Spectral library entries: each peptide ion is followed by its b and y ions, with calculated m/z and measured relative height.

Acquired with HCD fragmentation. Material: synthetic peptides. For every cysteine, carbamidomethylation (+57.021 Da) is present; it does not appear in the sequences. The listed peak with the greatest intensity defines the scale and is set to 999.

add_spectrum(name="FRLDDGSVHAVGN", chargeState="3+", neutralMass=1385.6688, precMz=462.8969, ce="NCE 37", mz_array=[133.061, 190.082, 209.134, 266.648, 304.177, 324.161, 396.188, 417.261, 497.247, 514.251, 532.288, 549.770, 596.315, 599.304, 627.815, 647.315, 704.336, 791.368, 890.437, 1027.496], intensity_array=[559, 160, 30, 40, 150, 110, 20, 40, 30, 699, 250, 180, 10, 10, 10, 290, 120, 270, 999, 10], assignment=["y1", "y2", "b3^2", "b4^2", "b2", "b5^2", "b7^2", "b3", "y5", "b9^2", "b4", "b10^2", "y6", "b11^2", "b12^2", "b5", "b6", "b7", "b8", "b9"])

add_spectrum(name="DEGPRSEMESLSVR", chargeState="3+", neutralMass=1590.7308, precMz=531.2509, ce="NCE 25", mz_array=[175.119, 237.655, 245.077, 274.187, 281.171, 302.098, 361.219, 386.167, 411.213, 451.687, 474.303, 516.209, 519.250, 559.725, 561.336, 597.301, 645.827, 674.338, 690.378, 738.859, 771.327, 821.419, 902.367, 1031.410, 1118.442], intensity_array=[30, 20, 220, 30, 30, 30, 290, 40, 30, 40, 160, 70, 30, 50, 460, 10, 140, 999, 190, 10, 180, 40, 140, 60, 40], assignment=["y1", "y4^2", "b2", "y2", "y5^2", "b3", "y3", "b7^2", "y7^2", "b8^2", "y4", "b9^2", "y9^2", "b10^2", "y5", "y10^2", "y11^2", "y12^2", "y6", "y13^2", "b7", "y7", "b8", "b9", "b10"])

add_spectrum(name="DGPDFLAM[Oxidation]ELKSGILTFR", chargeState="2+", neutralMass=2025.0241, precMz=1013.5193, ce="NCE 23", mz_array=[175.119, 322.187, 423.235, 532.204, 536.319, 645.288, 691.379, 706.425, 716.325, 747.921, 793.457, 821.455, 863.360, 921.552, 927.495, 956.006, 1034.636, 1105.487, 1163.678, 1233.582, 1310.714, 1320.614, 1381.751, 1490.720, 1494.835, 1603.804], intensity_array=[40, 30, 40, 50, 70, 70, 60, 70, 60, 40, 180, 260, 20, 90, 50, 999, 80, 60, 50, 30, 60, 30, 130, 40, 40, 40], assignment=["y1", "y2", "y3", "b5", "y4", "b6", "y12^2", "y6", "b7", "y13^2", "y7", "y14^2", "b8", "y8", "y16^2", "y17^2", "y9", "b10", "y10", "b11", "y11", "b12", "y12", "b14", "y13", "b15"])

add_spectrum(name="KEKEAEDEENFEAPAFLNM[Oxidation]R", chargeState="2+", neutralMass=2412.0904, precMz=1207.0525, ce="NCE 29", mz_array=[175.119, 258.145, 322.154, 386.240, 436.197, 515.282, 549.281, 586.320, 696.350, 715.362, 830.389, 864.440, 935.477, 959.432, 1046.479, 1064.519, 1078.484, 1088.474, 1143.005, 1202.517, 1211.588, 1325.631, 1349.586, 1454.673, 1478.628, 1549.665], intensity_array=[120, 80, 80, 200, 160, 200, 200, 240, 200, 320, 519, 999, 559, 200, 280, 240, 360, 240, 200, 120, 160, 120, 120, 80, 120, 160], assignment=["y1", "b2", "y2", "b3", "y3", "b4", "y4", "b5", "y5", "b6", "b7", "y7", "y8", "b8", "b18^2", "y9", "y18^2", "b9", "y19^2", "b10", "y10", "y11", "b11", "y12", "b12", "b13"])

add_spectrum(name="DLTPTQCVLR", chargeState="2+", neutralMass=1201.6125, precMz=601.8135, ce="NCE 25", mz_array=[175.119, 229.118, 288.203, 330.166, 388.708, 437.234, 487.758, 547.302, 675.361, 776.408, 873.461, 974.509], intensity_array=[20, 350, 20, 320, 20, 999, 549, 50, 50, 50, 999, 150], assignment=["y1", "b2", "y2", "b3", "y6^2", "y7^2", "y8^2", "y4", "y5", "y6", "y7", "y8"])

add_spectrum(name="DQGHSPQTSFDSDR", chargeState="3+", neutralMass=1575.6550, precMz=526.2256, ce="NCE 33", mz_array=[175.119, 244.093, 263.106, 290.146, 301.114, 311.633, 320.140, 363.656, 375.662, 377.178, 414.180, 426.186, 438.173, 469.702, 492.205, 525.205, 622.258, 639.273, 667.292, 726.305, 750.317, 827.353, 851.364, 938.396, 955.412, 1052.464, 1139.496], intensity_array=[320, 210, 50, 50, 20, 80, 410, 20, 110, 649, 30, 80, 160, 20, 959, 290, 90, 999, 30, 649, 180, 430, 30, 60, 20, 60, 20], assignment=["y1", "b2", "b5^2", "y2", "b3", "b6^2", "y5^2", "y6^2", "b7^2", "y3", "y7^2", "b8^2", "b4", "b9^2", "y4", "b5", "b6", "y5", "y12^2", "y6", "b7", "y7", "b8", "b9", "y8", "y9", "y10"])

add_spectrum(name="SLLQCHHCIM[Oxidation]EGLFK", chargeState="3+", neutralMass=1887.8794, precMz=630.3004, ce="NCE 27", mz_array=[147.113, 201.123, 294.181, 314.207, 464.287, 518.726, 575.773, 644.302, 724.318, 740.365, 741.818, 788.347, 798.360, 844.889, 871.894, 1013.479, 1150.538], intensity_array=[55, 278, 83, 55, 28, 28, 55, 83, 278, 28, 111, 278, 111, 999, 28, 55, 28], assignment=["y1", "b2", "y2", "b3", "y4", "b8^2", "y9^2", "y10^2", "y11^2", "y6", "b12^2", "y12^2", "b13^2", "y13^2", "b14^2", "y8", "y9"])

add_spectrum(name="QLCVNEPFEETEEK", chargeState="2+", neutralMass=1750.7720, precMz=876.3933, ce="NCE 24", mz_array=[147.113, 242.150, 276.155, 402.181, 405.198, 501.249, 506.246, 615.292, 635.288, 744.334, 755.822, 764.331, 812.364, 911.399, 1008.452, 1137.495, 1251.538, 1350.606, 1510.637], intensity_array=[58, 230, 77, 211, 58, 96, 135, 38, 115, 96, 154, 77, 38, 38, 999, 250, 596, 230, 327], assignment=["y1", "b2", "y2", "b3", "y3", "b4", "y4", "b5", "y5", "b6", "y12^2", "y6", "y13^2", "y7", "y8", "y9", "y10", "y11", "y12"])

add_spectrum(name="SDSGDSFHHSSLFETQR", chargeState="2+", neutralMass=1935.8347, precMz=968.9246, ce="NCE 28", mz_array=[404.225, 621.305, 738.355, 833.306, 867.895, 880.452, 967.484, 970.365, 1104.543, 1241.602], intensity_array=[111, 222, 444, 333, 999, 111, 444, 222, 555, 222], assignment=["y3", "y10^2", "y12^2", "b8", "y15^2", "y7", "y8", "b9", "y9", "y10"])

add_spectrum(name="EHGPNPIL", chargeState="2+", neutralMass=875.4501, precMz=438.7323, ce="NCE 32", mz_array=[132.102, 267.109, 268.117, 316.643, 324.130, 342.239, 535.226, 632.279, 745.363], intensity_array=[110, 100, 50, 140, 60, 10, 999, 70, 30], assignment=["y1", "b2", "b5^2", "b6^2", "b3", "y3", "b5", "b6", "b7"])

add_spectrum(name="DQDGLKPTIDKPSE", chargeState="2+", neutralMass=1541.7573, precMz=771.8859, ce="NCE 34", mz_array=[148.060, 235.092, 244.093, 332.145, 359.120, 416.141, 443.729, 460.240, 507.777, 529.225, 575.267, 592.830, 650.343, 654.843, 657.320, 688.351, 698.359, 714.372, 754.373, 789.399, 855.421, 886.452, 968.505, 1014.547, 1083.532, 1184.652, 1211.627, 1299.679], intensity_array=[40, 270, 280, 999, 110, 390, 10, 150, 40, 140, 70, 30, 20, 40, 30, 20, 10, 30, 30, 20, 20, 260, 70, 70, 80, 20, 90, 20], assignment=["y1", "y2", "b2", "y3", "b3", "b4", "y8^2", "y4", "y9^2", "b5", "y5", "y11^2", "y12^2", "b12^2", "b6", "y6", "b13^2", "y13^2", "b7", "y7", "b8", "y8", "b9", "y9", "b10", "y11", "b11", "y12"])

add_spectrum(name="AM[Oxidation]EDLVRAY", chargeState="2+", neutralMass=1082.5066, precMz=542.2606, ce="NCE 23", mz_array=[182.081, 219.080, 253.118, 348.122, 409.219, 416.205, 451.724, 463.149, 506.742, 508.288, 576.233, 621.372, 675.302, 736.399, 831.403, 865.441, 902.440], intensity_array=[80, 509, 110, 160, 400, 130, 230, 120, 330, 310, 120, 170, 100, 300, 90, 999, 50], assignment=["y1", "b2", "y2", "b3", "y3", "b7^2", "b8^2", "b4", "y8^2", "y4", "b5", "y5", "b6", "y6", "b7", "y7", "b8"])

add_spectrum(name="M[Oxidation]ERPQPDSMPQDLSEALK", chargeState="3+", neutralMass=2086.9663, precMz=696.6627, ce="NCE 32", mz_array=[147.113, 260.197, 277.085, 329.652, 331.234, 378.179, 433.186, 435.692, 460.277, 479.208, 500.769, 544.729, 547.309, 566.289, 658.298, 660.393, 775.420, 870.377, 903.478, 906.451, 957.409, 1000.531, 1088.450, 1131.571, 1218.604, 1430.683], intensity_array=[130, 70, 10, 80, 70, 20, 60, 120, 50, 270, 979, 20, 130, 50, 529, 130, 310, 150, 170, 10, 430, 999, 380, 30, 50, 10], assignment=["y1", "y2", "b2", "b5^2", "y3", "b6^2", "b3", "b7^2", "y4", "b8^2", "y9^2", "b9^2", "y5", "y10^2", "b5", "y6", "y7", "b7", "y8", "y16^2", "b8", "y9", "b9", "y10", "y11", "y13"])